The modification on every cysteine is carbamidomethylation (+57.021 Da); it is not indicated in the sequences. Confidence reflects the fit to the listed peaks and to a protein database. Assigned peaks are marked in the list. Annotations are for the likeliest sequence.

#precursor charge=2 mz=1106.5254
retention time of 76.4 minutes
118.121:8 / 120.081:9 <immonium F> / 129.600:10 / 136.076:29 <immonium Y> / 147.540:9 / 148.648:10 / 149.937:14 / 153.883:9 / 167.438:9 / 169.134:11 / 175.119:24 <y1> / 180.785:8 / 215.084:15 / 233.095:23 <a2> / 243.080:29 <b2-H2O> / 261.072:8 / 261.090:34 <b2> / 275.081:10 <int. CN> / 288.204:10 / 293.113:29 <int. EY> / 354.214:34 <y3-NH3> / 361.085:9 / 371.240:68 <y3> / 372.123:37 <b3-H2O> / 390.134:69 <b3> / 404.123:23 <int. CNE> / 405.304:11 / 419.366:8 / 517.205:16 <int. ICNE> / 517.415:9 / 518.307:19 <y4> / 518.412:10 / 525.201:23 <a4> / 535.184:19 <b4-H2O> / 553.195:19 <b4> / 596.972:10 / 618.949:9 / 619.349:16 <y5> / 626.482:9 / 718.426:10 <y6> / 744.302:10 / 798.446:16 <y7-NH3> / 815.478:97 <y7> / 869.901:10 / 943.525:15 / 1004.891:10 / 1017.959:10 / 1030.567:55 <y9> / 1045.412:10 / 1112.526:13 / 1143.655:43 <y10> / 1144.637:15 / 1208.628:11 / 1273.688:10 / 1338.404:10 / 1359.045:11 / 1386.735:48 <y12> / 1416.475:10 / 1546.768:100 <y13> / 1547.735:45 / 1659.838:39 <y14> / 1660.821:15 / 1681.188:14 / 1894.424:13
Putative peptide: EMEYICNELSQPVTFPVR
Conf.: high
Matched intensity: 69%
Bonds covered: 13 of 17
Protein: Protein FAM151B (FAM151B, Q6UXP7)
Organism: Homo sapiens
Observed mass: 2211.036 Da
Residues whose order the peaks leave open: E1-M2, N7-E8, S10-Q11, P16-V17

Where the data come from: Sample organism: Homo sapiens. Sample details: clinical group: histologically normal; time: adult; material: retina; extract: basic reversed-phase peptide fractionation; method: basic reversed-phase fractionation, LTQ Orbitrap Elite; fraction: 13. Cleaved with trypsin. Which fragmentation method? HCD.